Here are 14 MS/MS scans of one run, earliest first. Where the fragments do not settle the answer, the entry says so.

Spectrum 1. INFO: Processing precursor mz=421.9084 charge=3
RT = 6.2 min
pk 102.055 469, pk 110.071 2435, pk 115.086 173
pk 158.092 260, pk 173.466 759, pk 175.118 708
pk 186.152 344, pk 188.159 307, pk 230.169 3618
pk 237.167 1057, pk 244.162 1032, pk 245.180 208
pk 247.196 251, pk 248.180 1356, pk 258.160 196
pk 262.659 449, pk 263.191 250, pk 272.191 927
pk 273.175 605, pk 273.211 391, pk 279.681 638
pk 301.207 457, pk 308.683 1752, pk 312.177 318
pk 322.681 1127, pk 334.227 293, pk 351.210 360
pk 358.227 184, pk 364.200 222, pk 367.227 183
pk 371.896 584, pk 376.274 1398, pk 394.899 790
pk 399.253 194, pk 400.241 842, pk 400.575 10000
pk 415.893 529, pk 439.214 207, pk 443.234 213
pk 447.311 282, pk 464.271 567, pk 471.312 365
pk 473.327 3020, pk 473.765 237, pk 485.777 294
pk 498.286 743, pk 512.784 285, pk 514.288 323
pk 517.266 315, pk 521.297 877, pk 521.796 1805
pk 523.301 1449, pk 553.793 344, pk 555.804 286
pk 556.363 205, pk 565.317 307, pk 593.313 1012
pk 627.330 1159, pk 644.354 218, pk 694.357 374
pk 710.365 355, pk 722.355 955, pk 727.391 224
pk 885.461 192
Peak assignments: no ion series assigned
Putative IDs: no confident match
Precursor neutral mass: 1262.703 Da

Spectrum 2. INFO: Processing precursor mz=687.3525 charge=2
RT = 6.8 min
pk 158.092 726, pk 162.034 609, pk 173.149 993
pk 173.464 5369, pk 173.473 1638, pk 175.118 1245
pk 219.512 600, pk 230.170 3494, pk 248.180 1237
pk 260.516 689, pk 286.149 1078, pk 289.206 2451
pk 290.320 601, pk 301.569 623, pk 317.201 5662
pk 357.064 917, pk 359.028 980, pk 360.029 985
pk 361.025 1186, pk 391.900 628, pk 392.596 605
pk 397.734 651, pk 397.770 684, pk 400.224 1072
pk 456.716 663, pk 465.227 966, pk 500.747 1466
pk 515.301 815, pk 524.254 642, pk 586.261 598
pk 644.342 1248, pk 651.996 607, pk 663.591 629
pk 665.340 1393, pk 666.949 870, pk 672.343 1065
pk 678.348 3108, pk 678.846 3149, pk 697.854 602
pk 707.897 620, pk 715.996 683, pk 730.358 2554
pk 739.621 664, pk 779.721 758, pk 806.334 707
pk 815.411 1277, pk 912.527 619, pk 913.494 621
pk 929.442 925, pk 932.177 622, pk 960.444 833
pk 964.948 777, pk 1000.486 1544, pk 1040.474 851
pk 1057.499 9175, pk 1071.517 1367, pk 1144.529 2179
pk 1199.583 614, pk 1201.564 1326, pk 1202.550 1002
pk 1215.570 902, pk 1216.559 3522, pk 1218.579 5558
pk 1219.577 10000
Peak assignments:
175.118 y1
730.358 y8
960.444 y10
1057.499 y11
317.201 b1
515.301 b3
644.342 b4
815.411 b6
929.442 b7
1000.486 b8
1071.517 b9
1199.583 b11
158.092 y1-17
286.149 y3-17
1040.474 y11-17
289.206 a1
678.348 prec-18^2
230.170 whole tag
678.846 prec-18^2 13C
Putative IDs:
* [TMT6plex]-SPTEGNNAAAGR (prob. 0.98)
Elemental formula: C52[13C]4H93N18[15N]O21; Intensity explained: 41%; Precursor neutral mass: 1372.690 Da

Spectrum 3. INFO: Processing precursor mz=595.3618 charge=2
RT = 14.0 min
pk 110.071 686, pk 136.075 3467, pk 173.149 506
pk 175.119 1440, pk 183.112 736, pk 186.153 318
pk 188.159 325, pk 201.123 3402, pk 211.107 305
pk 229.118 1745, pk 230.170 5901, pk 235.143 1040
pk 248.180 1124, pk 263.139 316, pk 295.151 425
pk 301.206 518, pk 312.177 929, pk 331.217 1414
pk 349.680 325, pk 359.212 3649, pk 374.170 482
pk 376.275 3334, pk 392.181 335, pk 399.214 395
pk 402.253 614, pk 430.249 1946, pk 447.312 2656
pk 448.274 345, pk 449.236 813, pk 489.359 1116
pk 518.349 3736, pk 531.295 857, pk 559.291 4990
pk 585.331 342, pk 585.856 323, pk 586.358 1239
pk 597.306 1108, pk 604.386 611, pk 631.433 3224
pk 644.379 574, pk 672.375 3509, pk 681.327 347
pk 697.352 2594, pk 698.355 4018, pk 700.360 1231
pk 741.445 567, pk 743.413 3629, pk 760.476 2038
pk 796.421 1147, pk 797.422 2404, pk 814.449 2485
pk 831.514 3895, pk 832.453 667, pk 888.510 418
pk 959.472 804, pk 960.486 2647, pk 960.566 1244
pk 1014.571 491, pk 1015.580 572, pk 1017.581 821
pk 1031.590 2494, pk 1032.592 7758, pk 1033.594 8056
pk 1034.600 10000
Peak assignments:
376.275 y1
447.312 y2
518.349 y3
631.433 y4
760.476 y5
831.514 y6
359.212 b1
430.249 b2
559.291 b3
672.375 b4
743.413 b5
814.449 b6
331.217 a1
402.253 a2
531.295 a3
644.379 a4
586.358 prec-18^2
230.170 whole tag
Putative IDs:
* [TMT6plex]-EAELAAK[TMT6plex] (prob. 0.95)
Elemental formula: C47[13C]8H94N10[15N]2O16; Intensity explained: 41%; Precursor neutral mass: 1188.709 Da

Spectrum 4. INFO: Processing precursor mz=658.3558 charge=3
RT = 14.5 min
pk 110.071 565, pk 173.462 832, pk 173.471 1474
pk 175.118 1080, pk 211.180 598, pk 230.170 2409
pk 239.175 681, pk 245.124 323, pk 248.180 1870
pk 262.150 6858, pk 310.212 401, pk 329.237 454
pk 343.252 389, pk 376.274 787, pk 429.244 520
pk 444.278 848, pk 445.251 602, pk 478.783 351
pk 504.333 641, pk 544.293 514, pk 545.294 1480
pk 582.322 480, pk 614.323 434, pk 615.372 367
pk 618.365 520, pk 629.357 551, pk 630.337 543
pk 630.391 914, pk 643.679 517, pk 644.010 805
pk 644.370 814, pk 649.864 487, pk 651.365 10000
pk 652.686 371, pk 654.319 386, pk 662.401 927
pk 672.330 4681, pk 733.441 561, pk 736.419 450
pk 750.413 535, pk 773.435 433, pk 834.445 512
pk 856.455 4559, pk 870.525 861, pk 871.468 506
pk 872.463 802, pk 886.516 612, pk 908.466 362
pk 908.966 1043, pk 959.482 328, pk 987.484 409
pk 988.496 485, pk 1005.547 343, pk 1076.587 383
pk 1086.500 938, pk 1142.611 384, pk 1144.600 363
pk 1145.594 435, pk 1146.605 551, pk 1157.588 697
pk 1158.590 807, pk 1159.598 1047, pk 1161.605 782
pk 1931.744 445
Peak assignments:
175.118 y1
262.150 y2
672.330 y6
1086.500 y10
343.252 b1
618.365 b4
444.278 b6^2
651.365 b10^2
750.413 b12^2
856.455 b14^2
245.124 y2-17
654.319 y6-18
870.525 b6-17
230.170 whole tag
Putative IDs:
* [TMT6plex]-LSTSLRPTTDPTPDSR (prob. 0.85)
* anything else (prob. 0.15)
Elemental formula: C80[13C]4H142N23[15N]O30; Intensity explained: 52%; Precursor neutral mass: 1972.046 Da

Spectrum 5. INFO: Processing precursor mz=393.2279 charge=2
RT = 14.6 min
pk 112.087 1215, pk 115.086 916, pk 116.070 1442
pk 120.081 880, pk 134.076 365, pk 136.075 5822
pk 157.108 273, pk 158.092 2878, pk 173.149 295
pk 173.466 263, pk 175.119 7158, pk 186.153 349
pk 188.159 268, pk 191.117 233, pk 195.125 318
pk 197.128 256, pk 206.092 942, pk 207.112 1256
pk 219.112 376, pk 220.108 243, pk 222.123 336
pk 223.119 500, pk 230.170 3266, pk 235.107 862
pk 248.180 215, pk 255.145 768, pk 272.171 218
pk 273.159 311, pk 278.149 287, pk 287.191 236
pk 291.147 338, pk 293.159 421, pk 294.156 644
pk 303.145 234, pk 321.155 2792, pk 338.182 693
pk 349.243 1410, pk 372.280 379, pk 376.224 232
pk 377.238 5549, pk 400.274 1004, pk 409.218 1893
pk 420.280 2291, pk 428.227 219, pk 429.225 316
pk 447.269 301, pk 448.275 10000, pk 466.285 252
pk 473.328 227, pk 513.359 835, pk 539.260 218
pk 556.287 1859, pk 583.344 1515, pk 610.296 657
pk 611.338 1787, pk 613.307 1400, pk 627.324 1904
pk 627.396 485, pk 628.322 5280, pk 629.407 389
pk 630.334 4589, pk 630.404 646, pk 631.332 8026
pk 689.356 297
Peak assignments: no ion series assigned
Putative IDs: unidentified
Precursor neutral mass: 784.441 Da

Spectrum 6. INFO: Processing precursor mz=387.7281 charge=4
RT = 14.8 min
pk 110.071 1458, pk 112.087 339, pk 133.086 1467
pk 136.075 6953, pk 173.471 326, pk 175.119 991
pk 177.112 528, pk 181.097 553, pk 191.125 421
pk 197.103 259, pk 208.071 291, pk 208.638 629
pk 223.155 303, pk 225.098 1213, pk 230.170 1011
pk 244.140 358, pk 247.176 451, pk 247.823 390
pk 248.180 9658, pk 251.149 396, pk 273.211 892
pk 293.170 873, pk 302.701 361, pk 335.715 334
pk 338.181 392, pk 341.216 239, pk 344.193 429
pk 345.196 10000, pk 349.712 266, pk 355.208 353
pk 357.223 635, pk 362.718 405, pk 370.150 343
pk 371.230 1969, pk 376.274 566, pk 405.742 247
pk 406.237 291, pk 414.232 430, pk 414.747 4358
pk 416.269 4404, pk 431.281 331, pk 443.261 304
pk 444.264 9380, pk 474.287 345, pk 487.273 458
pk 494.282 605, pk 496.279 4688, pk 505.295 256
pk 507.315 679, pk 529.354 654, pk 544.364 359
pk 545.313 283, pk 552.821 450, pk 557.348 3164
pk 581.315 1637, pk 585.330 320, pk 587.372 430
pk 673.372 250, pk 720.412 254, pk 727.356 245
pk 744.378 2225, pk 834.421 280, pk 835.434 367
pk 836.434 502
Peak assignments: no ion series assigned
Putative IDs: unidentified
Precursor neutral mass: 1546.883 Da

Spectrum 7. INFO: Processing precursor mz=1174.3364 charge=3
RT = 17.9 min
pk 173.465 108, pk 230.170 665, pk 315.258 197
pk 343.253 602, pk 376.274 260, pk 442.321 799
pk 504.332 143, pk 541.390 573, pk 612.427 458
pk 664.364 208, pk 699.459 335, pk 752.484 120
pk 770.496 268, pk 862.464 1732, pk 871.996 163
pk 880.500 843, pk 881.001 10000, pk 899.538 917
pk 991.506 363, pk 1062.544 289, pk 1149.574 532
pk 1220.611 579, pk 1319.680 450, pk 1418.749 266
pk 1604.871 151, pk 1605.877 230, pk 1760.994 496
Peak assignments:
376.274 y1
343.253 b1
442.321 b2
541.390 b3
612.427 b4
699.459 b5
770.496 b6
899.538 b7
871.996 b12^2
752.484 b6-18
315.258 a1
230.170 whole tag
Putative IDs:
* [TMT6plex]-LVVASAEPTC[Carbamidomethyl]QK[TMT6plex]IIWPTGVPPAGSQVK[TMT6plex] (prob. 0.90)
Elemental formula: C152[13C]12H269N36[15N]3O43S; Intensity explained: 25%; Precursor neutral mass: 3519.987 Da

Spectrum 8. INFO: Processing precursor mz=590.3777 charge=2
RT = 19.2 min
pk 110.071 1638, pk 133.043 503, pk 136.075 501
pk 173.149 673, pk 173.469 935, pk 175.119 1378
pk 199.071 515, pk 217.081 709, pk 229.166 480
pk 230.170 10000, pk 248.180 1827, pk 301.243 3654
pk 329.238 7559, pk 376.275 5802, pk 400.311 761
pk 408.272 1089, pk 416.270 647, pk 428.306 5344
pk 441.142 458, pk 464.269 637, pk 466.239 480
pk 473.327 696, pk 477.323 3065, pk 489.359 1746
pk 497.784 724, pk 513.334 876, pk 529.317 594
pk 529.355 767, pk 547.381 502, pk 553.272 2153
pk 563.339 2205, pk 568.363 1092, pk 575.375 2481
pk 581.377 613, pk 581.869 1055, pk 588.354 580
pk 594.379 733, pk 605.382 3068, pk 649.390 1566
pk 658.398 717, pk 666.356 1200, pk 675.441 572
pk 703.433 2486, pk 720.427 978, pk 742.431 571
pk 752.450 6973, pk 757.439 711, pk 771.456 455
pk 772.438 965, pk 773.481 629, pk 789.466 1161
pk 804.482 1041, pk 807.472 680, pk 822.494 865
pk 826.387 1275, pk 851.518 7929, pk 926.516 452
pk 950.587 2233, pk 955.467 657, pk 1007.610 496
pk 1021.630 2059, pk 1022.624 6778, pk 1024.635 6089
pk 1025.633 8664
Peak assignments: no ion series assigned
Putative IDs: unknown
Precursor neutral mass: 1178.741 Da

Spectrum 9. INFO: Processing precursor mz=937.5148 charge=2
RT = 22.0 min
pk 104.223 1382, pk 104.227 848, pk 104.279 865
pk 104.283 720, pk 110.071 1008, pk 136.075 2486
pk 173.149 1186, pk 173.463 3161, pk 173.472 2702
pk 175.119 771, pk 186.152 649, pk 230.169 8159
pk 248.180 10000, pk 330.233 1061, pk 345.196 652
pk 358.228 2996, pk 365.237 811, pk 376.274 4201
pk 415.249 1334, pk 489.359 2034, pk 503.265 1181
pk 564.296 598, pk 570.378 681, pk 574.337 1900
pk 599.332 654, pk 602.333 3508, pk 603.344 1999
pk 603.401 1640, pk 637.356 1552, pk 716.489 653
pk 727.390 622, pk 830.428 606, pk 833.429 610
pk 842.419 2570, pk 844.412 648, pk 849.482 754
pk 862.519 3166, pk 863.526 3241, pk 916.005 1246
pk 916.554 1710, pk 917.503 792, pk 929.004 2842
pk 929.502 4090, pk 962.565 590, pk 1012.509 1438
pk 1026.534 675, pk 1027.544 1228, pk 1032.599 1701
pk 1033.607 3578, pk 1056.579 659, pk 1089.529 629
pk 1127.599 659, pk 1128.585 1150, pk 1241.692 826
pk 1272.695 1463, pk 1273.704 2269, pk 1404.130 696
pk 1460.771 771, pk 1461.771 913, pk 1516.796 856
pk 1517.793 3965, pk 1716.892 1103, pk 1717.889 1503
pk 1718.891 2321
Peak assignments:
175.119 y1
1032.599 y10
1516.796 y15
358.228 b1
415.249 b2
599.332 b4
727.390 b5
842.419 b6
1026.534 b8
1127.599 b9
330.233 a1
929.004 prec-17^2
230.169 whole tag
929.502 prec-17^2 13C
Putative IDs:
* [TMT6plex]-QGPSQDALTITTSGLR (prob. 0.90)
Elemental formula: C76[13C]4H137N22[15N]O28; Intensity explained: 26%; Precursor neutral mass: 1873.015 Da

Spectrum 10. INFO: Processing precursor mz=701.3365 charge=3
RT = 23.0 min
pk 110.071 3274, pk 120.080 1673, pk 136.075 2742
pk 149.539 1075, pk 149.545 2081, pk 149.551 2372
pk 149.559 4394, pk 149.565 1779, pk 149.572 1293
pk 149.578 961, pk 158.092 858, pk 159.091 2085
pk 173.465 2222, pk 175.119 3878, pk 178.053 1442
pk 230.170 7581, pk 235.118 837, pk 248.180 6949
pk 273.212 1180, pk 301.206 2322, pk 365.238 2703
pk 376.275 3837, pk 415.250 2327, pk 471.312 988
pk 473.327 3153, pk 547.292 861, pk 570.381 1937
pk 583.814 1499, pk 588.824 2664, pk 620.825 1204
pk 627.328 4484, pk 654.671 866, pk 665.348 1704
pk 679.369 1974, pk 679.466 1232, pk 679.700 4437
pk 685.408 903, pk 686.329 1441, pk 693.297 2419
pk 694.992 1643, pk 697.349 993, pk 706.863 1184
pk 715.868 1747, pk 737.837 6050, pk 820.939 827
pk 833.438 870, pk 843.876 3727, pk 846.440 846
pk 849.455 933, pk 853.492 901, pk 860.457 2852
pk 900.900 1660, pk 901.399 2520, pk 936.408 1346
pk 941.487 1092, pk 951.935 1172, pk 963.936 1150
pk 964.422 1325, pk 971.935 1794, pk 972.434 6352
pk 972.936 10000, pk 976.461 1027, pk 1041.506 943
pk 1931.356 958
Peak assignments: no ion series assigned
Putative IDs: unidentified
Precursor neutral mass: 2100.988 Da

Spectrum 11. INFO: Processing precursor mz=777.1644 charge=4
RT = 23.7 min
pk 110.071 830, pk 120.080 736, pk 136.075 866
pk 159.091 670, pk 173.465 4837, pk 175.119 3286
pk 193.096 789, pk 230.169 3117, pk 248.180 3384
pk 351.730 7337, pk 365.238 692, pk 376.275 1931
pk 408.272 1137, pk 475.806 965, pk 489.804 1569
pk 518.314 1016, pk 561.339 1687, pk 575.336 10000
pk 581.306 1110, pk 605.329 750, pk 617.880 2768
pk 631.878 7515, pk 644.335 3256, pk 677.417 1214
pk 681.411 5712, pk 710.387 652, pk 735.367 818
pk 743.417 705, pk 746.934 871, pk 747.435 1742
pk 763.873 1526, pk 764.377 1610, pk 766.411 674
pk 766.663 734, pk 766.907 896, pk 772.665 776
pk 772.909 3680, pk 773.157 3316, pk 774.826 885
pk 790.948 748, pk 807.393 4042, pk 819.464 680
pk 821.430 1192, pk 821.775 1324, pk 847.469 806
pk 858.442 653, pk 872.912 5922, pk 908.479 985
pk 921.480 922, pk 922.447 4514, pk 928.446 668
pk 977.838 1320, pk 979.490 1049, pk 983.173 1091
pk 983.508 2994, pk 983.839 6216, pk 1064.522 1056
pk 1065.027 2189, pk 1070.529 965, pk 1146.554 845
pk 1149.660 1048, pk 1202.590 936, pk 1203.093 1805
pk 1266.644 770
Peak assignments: no ion series assigned
Putative IDs: unassigned
Precursor neutral mass: 3104.628 Da

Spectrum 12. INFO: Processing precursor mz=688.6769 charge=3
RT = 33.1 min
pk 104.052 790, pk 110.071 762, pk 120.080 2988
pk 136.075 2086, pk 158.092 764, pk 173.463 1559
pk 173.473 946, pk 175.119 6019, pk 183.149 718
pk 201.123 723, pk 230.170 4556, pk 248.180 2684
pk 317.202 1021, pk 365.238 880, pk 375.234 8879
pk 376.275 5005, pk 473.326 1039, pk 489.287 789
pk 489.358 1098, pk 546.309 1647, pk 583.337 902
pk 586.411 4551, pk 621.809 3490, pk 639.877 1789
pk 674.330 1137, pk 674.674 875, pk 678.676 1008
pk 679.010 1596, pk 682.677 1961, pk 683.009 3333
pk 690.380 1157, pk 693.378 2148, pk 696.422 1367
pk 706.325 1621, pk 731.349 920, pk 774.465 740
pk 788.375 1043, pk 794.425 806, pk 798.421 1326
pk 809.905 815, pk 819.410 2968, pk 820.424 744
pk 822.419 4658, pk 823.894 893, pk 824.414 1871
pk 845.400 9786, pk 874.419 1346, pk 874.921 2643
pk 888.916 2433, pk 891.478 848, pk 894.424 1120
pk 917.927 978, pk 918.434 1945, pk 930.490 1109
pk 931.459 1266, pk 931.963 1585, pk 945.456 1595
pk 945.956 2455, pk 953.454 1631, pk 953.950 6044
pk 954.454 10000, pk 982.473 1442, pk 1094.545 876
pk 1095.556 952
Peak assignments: no ion series assigned
Putative IDs: unassigned
Precursor neutral mass: 2063.009 Da

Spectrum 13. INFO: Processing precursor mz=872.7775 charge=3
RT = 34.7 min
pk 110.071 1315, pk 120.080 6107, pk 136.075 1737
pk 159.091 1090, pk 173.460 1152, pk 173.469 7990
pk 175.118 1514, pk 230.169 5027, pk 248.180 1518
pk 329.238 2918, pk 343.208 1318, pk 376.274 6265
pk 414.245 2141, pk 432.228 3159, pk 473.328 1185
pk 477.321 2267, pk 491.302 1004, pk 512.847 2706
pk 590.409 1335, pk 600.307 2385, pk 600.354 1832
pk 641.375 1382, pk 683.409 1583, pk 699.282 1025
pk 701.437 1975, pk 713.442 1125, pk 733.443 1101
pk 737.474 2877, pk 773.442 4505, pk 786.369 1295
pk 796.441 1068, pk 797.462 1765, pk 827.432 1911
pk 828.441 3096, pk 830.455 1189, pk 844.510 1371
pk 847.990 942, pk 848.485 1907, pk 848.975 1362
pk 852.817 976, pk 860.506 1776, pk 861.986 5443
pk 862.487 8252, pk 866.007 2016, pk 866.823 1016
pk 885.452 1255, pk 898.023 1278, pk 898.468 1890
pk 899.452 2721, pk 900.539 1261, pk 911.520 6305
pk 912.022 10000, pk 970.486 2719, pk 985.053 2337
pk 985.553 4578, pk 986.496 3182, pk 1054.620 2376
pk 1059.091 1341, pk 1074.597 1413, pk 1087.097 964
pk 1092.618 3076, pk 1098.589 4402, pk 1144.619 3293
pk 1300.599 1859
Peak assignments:
376.274 y1
477.321 y2
590.409 y3
737.474 y4
900.539 y5
1074.597 y7
786.369 b4
899.452 b5
970.486 b6
1300.599 b10
120.080 immonium F
136.075 immonium Y
230.169 whole tag
Putative IDs:
* [TMT6plex]-MYDFLAGSEGIESSYFLTK[TMT6plex] (prob. 0.98)
Elemental formula: C115[13C]8H184N22[15N]2O36S; Intensity explained: 23%; Precursor neutral mass: 2615.311 Da

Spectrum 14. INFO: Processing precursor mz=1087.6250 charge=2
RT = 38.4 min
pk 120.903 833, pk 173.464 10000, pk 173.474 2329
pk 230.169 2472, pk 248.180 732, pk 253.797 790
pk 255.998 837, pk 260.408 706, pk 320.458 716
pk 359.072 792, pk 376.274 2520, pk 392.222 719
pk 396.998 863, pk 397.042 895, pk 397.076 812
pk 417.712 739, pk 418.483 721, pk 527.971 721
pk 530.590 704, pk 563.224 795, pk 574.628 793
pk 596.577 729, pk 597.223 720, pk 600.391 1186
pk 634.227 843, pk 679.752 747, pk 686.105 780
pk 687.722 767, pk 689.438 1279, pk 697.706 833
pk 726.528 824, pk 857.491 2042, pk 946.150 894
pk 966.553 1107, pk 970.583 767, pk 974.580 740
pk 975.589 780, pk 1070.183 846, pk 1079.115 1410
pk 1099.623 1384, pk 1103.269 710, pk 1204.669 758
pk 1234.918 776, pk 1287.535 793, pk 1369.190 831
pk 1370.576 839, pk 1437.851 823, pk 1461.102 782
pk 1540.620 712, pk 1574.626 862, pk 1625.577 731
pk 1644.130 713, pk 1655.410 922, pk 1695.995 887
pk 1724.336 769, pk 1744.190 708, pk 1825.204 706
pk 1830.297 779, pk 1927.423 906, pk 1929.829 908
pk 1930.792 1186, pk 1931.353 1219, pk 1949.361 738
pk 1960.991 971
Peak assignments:
376.274 y1
689.438 y4
974.580 y6
1204.669 y8
966.553 y12^2
600.391 b3
857.491 b5
970.583 b6
1099.623 b7
1079.115 prec-17^2
230.169 whole tag
975.589 y6 13C
Putative IDs:
* [Acetyl]-SLK[TMT6plex]QEIETWVEALK[TMT6plex] (prob. 0.90)
Elemental formula: C94[13C]8H166N20[15N]2O29; Intensity explained: 24%; Precursor neutral mass: 2173.235 Da

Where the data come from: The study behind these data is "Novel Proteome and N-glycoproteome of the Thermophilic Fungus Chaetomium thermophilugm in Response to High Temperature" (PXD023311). Sample from Thermochaetoides thermophila. Experimental condition: strain: CGMCC 3.17990; material: mycelium; medium: CCM medium; time: 3 days growth; temperature: 30, 50 and 55 °C mixed in one TMT set; fraction: 8. The protein sample was treated with trypsin for digestion. Tandem mass spectra were obtained on Q Exactive Plus by means of HCD fragmentation.